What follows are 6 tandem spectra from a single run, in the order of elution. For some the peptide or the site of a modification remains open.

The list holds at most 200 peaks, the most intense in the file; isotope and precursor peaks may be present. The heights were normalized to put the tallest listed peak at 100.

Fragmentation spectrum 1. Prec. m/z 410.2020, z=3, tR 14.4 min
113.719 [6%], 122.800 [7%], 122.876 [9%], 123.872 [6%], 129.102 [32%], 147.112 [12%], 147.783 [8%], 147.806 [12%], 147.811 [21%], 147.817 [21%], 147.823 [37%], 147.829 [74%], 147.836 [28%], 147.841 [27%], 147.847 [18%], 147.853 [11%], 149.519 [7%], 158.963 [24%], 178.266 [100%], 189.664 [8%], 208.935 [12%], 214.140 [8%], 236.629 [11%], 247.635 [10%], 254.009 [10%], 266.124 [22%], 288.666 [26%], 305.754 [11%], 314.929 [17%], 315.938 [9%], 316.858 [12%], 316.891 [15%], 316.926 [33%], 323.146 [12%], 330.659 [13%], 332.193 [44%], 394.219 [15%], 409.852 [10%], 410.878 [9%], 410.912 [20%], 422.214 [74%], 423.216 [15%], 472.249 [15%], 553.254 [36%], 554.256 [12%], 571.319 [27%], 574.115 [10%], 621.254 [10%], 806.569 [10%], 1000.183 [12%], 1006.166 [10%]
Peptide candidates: no peptide assigned

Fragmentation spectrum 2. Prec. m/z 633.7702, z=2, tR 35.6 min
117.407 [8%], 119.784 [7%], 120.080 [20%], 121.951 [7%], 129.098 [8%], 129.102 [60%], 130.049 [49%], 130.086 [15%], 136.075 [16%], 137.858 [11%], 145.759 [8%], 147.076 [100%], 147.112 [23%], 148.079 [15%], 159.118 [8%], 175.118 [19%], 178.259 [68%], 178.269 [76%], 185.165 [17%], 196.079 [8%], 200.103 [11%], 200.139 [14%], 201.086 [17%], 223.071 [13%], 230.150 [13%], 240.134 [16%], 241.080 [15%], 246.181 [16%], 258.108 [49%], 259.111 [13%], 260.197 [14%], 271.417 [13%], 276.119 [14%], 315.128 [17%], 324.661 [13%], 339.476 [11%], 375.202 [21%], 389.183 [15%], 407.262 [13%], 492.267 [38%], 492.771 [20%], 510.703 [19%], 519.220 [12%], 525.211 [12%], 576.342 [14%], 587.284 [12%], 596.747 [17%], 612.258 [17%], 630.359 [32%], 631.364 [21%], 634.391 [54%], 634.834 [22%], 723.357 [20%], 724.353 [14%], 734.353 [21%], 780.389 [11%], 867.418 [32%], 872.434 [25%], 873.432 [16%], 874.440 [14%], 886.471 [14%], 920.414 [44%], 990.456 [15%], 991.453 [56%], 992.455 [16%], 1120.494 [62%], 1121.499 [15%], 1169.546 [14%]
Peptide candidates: unknown

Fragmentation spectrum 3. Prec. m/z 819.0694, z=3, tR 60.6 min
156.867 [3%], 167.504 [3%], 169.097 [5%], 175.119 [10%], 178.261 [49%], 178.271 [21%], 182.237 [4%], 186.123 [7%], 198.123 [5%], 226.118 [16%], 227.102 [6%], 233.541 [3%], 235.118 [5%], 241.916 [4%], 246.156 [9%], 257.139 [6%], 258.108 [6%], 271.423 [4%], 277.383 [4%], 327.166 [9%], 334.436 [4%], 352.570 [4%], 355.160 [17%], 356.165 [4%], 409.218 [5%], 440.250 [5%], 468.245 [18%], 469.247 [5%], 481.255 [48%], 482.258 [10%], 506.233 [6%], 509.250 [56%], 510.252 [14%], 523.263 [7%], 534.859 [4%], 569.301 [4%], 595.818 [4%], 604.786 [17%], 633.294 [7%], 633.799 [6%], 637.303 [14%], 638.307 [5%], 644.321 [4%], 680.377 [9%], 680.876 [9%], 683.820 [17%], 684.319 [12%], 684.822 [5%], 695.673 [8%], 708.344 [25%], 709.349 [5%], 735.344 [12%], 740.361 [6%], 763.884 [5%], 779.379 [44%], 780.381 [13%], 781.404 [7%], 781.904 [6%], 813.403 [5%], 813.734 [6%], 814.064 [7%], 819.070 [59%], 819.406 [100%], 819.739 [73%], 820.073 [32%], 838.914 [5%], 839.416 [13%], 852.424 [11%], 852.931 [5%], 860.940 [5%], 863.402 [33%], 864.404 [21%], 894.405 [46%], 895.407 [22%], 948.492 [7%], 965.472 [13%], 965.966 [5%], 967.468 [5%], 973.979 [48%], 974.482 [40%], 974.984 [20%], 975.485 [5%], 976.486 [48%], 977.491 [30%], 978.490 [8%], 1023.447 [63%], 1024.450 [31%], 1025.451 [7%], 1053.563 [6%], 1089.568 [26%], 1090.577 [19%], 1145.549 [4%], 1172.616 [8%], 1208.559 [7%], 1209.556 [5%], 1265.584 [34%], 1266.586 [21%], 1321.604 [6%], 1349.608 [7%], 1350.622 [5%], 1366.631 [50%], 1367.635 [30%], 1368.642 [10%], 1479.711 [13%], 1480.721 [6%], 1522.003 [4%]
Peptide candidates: unassigned

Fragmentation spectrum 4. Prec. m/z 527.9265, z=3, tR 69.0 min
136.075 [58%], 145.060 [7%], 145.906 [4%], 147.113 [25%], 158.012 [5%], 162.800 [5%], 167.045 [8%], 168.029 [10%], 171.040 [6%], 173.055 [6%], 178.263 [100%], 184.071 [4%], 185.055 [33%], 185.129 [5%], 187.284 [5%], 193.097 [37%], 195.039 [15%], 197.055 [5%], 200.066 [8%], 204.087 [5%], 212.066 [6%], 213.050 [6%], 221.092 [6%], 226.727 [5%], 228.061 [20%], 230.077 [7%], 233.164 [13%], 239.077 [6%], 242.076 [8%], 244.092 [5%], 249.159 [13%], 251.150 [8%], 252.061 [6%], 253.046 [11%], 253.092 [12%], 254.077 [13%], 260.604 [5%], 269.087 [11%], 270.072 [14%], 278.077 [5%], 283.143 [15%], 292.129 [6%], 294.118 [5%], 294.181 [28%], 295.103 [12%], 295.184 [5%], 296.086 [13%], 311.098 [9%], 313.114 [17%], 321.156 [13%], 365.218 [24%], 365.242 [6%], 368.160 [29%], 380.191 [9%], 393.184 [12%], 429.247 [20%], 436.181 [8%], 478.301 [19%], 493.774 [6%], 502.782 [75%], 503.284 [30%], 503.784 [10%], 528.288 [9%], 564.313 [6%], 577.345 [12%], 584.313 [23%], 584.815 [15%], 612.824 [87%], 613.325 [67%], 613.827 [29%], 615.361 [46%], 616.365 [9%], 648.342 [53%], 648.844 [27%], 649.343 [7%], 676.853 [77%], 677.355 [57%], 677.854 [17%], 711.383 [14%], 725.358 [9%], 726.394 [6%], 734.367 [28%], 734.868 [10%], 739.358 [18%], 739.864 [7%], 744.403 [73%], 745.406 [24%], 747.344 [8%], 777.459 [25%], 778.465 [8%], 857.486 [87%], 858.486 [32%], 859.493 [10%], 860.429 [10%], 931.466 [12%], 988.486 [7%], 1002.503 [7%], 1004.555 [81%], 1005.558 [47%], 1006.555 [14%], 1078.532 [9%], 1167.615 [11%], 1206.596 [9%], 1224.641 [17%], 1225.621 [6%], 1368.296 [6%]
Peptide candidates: unidentified

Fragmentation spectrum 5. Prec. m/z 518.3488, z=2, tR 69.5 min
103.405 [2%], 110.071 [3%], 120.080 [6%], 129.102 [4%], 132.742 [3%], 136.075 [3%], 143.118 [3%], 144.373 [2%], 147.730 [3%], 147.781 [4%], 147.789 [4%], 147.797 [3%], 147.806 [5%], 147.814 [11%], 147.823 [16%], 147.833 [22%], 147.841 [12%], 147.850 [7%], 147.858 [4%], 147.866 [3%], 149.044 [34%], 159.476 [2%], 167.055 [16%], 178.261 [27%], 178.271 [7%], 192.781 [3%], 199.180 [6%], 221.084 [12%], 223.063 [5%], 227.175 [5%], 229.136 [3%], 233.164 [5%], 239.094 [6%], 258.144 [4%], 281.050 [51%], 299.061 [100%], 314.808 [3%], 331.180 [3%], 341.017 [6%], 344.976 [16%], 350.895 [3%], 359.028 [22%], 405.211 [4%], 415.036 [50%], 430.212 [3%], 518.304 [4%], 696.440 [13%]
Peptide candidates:
1. LLLPTPLLR (0.30)
2. something unlisted (0.70)
Assignments:
696.440 y_6
227.175 b_2
199.180 a_2

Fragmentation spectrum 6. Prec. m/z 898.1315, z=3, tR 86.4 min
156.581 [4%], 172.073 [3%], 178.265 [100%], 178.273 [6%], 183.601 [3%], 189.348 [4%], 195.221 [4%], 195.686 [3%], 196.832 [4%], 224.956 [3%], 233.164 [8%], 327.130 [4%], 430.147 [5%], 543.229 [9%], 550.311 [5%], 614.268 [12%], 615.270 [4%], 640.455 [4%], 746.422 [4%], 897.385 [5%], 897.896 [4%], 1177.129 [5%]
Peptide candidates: unassigned

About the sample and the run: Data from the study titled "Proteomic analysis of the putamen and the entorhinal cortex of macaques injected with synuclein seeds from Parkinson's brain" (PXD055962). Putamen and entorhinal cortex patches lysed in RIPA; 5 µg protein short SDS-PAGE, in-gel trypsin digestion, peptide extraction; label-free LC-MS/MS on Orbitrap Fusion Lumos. Sample details: organism: Papio (baboon). Proteins were subjected to digestion with trypsin. Fragmentation: HCD; instrument: Orbitrap Fusion Lumos.